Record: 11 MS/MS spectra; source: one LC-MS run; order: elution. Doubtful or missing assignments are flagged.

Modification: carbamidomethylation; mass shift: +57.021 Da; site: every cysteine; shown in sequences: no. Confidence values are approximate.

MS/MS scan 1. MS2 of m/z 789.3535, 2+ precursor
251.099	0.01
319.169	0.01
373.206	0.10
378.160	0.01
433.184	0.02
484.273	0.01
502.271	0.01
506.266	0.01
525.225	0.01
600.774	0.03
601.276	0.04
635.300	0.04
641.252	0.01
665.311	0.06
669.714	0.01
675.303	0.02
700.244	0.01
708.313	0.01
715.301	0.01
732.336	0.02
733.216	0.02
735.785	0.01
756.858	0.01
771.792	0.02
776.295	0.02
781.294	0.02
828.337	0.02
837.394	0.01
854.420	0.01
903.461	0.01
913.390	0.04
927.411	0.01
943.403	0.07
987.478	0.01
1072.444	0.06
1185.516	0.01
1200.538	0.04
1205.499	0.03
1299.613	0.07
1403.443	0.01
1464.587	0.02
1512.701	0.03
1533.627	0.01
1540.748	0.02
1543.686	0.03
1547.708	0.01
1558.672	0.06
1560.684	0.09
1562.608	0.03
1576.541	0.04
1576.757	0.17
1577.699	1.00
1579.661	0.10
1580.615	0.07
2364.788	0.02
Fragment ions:
373.206: y3
665.311: y5
943.403: y7
1072.444: y8
1200.538: y9
600.774: y9(2+)
1299.613: y10
378.160: b3
506.266: b4
635.300: b5
913.390: b7
1205.499: b9
251.099: a2
1577.699: precursor
601.276: y9(2+)+i
Likeliest peptide: DYVKEYDYEPEK (0.99)

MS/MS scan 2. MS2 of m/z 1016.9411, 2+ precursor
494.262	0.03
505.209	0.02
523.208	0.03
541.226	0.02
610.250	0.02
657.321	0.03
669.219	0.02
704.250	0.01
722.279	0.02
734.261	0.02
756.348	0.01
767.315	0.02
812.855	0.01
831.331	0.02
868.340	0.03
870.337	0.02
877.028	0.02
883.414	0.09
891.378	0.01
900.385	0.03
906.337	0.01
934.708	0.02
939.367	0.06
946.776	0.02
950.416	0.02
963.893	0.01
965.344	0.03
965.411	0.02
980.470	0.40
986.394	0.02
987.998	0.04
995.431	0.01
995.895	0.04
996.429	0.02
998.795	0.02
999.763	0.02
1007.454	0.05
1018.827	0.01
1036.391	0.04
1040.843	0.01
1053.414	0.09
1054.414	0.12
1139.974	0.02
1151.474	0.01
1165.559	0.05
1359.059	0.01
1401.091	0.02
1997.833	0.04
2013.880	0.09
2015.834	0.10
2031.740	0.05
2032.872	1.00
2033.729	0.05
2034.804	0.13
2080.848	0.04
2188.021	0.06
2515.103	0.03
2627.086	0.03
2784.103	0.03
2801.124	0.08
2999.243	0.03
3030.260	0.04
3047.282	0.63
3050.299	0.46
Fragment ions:
494.262: y4
657.321: y5
883.414: y7
980.470: y8
1165.559: y10
812.855: y14(2+)
523.208: b5
610.250: b6
868.340: b8
939.367: b9
1053.414: b10
891.378: y16-NH3(2+)
505.209: b5-H2O
1036.391: b10-NH3
2032.872: precursor
1054.414: b10+i
Likeliest peptide: FSSSNSEEANPPEYEAFK (0.99)

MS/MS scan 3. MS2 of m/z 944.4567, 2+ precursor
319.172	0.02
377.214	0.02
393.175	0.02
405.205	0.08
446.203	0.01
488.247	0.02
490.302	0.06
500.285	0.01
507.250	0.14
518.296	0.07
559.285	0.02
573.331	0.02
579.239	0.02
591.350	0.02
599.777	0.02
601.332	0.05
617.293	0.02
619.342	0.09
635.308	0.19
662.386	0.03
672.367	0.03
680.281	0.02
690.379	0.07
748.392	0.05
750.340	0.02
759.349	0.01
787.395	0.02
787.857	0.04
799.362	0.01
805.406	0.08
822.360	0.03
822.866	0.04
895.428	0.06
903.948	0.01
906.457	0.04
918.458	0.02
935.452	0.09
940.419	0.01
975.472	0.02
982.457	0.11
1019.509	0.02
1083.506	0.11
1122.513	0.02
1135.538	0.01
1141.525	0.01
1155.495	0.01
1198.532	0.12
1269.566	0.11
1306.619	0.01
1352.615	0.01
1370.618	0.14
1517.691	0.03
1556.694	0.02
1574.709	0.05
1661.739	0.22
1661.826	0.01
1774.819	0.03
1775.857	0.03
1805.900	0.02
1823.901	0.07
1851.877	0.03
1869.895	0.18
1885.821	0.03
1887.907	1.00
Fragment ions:
319.172: y3
507.250: y5
635.308: y6
748.392: y7
895.428: y8
982.457: y9
1083.506: y10
1198.532: y11
1269.566: y12
1370.618: y13
1517.691: y14
759.349: y14(2+)
1574.709: y15
787.857: y15(2+)
1661.739: y16
1774.819: y17
518.296: b5
619.342: b6
690.379: b7
805.406: b8
906.457: b9
617.293: y6-H2O
918.458: y9-CH4SO
1019.509: y10-CH4SO
1306.619: y13-CH4SO
1352.615: y13-H2O
750.340: y14-H2O(2+)
1556.694: y15-H2O
822.360: y16-H2O(2+)
822.866: y16-NH3(2+)
500.285: b5-H2O
601.332: b6-H2O
672.367: b7-H2O
787.395: b8-H2O
975.472: b10-H2O
1122.513: b11-H2O
490.302: a5
591.350: a6
662.386: a7
935.452: precursor-H2O(2+)
1887.907: precursor
393.175: internal SGFT
Likeliest peptide: LLSGFTADTSM[Oxidation]IQTSSGR (0.99)

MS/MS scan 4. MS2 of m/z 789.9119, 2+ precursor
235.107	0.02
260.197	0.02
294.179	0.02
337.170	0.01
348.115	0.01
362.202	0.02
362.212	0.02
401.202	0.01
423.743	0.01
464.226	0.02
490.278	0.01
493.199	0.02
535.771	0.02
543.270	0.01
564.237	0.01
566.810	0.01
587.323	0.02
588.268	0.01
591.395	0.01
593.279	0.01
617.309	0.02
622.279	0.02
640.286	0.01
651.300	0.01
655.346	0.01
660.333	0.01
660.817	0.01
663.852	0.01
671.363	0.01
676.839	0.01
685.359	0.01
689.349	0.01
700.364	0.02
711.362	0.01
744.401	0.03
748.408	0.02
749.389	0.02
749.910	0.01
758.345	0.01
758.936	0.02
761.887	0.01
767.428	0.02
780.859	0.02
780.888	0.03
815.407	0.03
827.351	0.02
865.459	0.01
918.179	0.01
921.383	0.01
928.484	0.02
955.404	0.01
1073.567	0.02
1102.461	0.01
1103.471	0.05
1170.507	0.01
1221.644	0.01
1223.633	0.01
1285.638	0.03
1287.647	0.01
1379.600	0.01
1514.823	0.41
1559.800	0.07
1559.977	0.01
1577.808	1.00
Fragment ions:
294.179: y2
865.459: y7
348.115: b3
617.309: b5
815.407: b7
928.484: b8
1285.638: b11
1221.644: b11-CH4SO
Likeliest peptide: AM[Oxidation]ELRPTLIEDFK (0.90)

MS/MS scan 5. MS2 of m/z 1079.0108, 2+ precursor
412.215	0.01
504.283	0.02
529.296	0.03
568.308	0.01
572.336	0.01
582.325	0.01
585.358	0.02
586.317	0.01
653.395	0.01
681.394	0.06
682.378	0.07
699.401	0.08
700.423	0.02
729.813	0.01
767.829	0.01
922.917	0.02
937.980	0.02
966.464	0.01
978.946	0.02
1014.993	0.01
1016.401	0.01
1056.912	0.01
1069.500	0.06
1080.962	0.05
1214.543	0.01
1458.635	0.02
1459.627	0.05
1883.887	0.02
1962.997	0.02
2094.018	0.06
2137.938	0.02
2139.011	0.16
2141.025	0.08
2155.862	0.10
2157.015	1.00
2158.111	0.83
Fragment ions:
729.813: y13(2+)
978.946: y18(2+)
529.296: b5
586.317: b6
699.401: b7
568.308: b6-H2O
681.394: b7-H2O
682.378: b7-NH3
2157.015: precursor
Likeliest peptide: VTLNTGLPM[Oxidation]GTYCDVISGDK (0.90)

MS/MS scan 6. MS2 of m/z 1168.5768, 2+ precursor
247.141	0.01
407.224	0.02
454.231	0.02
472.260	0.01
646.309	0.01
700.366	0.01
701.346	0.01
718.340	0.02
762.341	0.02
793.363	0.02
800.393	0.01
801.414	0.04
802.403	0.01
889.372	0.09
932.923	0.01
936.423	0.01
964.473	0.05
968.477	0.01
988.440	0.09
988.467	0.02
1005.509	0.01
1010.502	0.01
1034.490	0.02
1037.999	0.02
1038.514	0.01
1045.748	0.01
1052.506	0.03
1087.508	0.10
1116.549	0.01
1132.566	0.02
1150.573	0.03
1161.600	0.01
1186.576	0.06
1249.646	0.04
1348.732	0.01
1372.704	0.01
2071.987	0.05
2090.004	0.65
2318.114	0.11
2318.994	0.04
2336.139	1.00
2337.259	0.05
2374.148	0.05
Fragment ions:
889.372: y7
988.440: y8
1087.508: y9
1186.576: y10
2090.004: y18
247.141: b2
700.366: b6
801.414: b7
964.473: b8
1150.573: b10
1249.646: b11
988.467: y17-NH3(2+)
2071.987: y18-H2O
1132.566: b10-H2O
2336.139: precursor
718.340: internal PLDQTY
Likeliest peptide: FVPLDQTYSVVVVEDNQNNR (0.90)

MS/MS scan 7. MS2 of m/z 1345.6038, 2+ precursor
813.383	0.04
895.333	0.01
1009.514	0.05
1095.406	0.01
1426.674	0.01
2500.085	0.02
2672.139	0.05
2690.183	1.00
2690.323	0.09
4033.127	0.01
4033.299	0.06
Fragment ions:
813.383: y6
1009.514: y8
895.333: b7
1095.406: b9
2690.183: precursor
Likeliest peptide: SEQEEYEAEGITWEPVQYFNNK (0.60) or another sequence or form (0.40)

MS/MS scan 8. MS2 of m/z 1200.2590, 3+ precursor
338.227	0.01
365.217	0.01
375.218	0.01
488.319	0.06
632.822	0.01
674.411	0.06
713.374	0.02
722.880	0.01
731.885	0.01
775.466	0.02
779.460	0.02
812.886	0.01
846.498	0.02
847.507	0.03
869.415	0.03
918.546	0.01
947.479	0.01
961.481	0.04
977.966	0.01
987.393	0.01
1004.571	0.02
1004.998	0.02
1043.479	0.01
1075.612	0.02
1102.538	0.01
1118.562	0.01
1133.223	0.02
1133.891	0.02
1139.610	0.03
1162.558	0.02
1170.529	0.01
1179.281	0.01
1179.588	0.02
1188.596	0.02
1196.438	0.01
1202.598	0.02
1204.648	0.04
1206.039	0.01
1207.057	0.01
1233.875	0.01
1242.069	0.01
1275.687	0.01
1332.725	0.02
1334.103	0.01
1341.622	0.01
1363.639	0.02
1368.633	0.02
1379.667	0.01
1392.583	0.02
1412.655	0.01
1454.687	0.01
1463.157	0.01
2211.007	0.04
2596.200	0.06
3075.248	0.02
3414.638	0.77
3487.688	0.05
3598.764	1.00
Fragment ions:
488.319: y4
674.411: y6
775.466: y7
846.498: y8
1004.571: y10
1075.612: y11
1204.648: y12
1275.687: y13
1332.725: y14
3414.638: y34
779.460: b8
961.481: b19(2+)
1004.998: b20(2+)
1162.558: b23(2+)
1341.622: b27(2+)
1412.655: b29(2+)
1463.157: b30(2+)
722.880: y15-NH3(2+)
1368.633: b28-NH3(2+)
1454.687: b30-NH3(2+)
3598.764: precursor
365.217: internal PGPL
Likeliest peptide: IAPGPLMVSGVQHASSM[Oxidation]ELSEEGAEASAATSVTLVR (0.65) or IAPGPLM[Oxidation]VSGVQHASSMELSEEGAEASAATSVTLVR (0.25)
Same sequence; the site is what is uncertain.

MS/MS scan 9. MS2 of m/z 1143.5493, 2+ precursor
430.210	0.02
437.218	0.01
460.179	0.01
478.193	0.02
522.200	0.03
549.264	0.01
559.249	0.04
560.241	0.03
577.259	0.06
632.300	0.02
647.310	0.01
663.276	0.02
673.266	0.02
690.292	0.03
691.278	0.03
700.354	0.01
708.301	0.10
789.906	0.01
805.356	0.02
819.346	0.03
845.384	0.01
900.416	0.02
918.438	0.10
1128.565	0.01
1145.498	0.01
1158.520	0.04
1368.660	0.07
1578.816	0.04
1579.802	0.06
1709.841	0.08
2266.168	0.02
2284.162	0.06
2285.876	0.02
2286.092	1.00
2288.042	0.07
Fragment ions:
819.346: y7
1158.520: y10
1368.660: y12
1578.816: y14
789.906: y14(2+)
1709.841: y15
478.193: b4
577.259: b5
708.301: b6
805.356: b7
918.438: b8
1128.565: b10
460.179: b4-H2O
559.249: b5-H2O
560.241: b5-NH3
690.292: b6-H2O
691.278: b6-NH3
900.416: b8-H2O
549.264: a5
2286.092: precursor
Likeliest peptide: FNESVMPIPLPEIGDNQEEK (0.90)

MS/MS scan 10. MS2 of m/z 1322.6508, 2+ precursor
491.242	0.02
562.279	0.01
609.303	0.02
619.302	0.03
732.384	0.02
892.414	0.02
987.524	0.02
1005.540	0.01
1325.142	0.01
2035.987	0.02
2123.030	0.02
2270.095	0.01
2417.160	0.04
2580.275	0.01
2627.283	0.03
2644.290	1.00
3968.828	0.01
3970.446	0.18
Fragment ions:
491.242: y5
562.279: y6
619.302: y7
732.384: y8
892.414: y9
2035.987: y20
2123.030: y21
2270.095: y22
2417.160: y23
609.303: b5
1005.540: b9
987.524: b9-H2O
2644.290: precursor
Likeliest peptide: NIFFSPLSVSM[Oxidation]ALSELCLGAGGETK (0.90)

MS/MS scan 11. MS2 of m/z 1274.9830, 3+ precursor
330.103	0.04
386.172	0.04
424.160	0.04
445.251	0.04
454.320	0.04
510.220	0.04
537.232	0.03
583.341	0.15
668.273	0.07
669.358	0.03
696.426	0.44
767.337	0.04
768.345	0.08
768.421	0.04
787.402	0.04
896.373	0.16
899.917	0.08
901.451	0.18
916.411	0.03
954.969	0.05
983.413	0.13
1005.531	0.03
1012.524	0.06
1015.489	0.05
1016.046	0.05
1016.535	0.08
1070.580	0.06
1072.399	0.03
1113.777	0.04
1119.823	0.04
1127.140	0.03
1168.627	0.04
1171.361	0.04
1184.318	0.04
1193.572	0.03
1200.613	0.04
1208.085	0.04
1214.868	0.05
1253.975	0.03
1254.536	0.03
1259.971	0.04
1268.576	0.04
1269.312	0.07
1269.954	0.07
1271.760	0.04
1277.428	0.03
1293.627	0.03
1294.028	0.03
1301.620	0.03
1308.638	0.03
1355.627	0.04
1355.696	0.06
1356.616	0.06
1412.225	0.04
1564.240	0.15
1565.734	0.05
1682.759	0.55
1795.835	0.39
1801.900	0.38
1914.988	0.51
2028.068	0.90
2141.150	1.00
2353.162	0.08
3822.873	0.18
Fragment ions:
537.232: y4
668.273: y5
767.337: y6
896.373: y7
983.413: y8
1355.627: y12
1682.759: y15
1795.835: y16
954.969: y17(2+)
2353.162: y21
1564.240: y28(2+)
583.341: b5
696.426: b6
1070.580: b9
1801.900: b16
1914.988: b17
2028.068: b18
2141.150: b19
Likeliest peptide: VQILELPYNGDDITMVLILPTEGTTLSEVMENM[Oxidation]K (0.80) or VQILELPYNGDDITMVLILPTEGTTLSEVM[Oxidation]ENMK (0.05)
Same sequence; the site is what is uncertain.

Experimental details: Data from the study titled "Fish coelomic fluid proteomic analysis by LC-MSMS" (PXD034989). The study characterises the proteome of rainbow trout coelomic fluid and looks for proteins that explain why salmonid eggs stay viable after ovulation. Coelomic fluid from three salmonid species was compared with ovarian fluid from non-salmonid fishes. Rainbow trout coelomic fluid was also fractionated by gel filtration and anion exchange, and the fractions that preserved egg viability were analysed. The protein sample was treated with trypsin for digestion. The measurements were made on timsTOF Pro.